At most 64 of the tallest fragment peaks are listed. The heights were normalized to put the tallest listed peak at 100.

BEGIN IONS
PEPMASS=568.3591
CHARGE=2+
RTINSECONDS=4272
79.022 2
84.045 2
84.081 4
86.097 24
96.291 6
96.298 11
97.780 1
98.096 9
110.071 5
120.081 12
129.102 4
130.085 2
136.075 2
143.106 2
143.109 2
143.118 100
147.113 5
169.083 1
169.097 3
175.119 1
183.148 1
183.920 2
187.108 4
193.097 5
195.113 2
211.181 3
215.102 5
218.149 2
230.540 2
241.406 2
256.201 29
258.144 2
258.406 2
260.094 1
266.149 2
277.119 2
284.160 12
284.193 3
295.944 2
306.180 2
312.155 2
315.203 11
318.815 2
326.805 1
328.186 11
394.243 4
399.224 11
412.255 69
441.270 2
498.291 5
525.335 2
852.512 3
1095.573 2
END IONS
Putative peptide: (cam)-ILDVLIPPAK
How sure: 75%
Competing matches: another sequence or form [25%]
Ion assignments: 147.113 = y1, 218.149 = y2, 315.203 = y3, 412.255 = y4, 525.335 = y5, 852.512 = y8, 284.193 = b2, 399.224 = b3, 498.291 = b4, 129.102 = y1-18, 130.085 = y1-17, 394.243 = y4-18, 143.118 = a1, 256.201 = a2, 169.097 = internal-PA, 187.108 = internal-DV-28, 195.113 = internal-PP, 215.102 = internal-DV, 266.149 = internal-PPA, 328.186 = internal-LDV, 441.270 = internal-LDVL, 84.081 = imm K-17, 86.097 = imm L/I

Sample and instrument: This sample is of Escherichia coli origin. Enzyme used for proteolysis: trypsin. MS2 spectra: HCD, acquired on Q Exactive.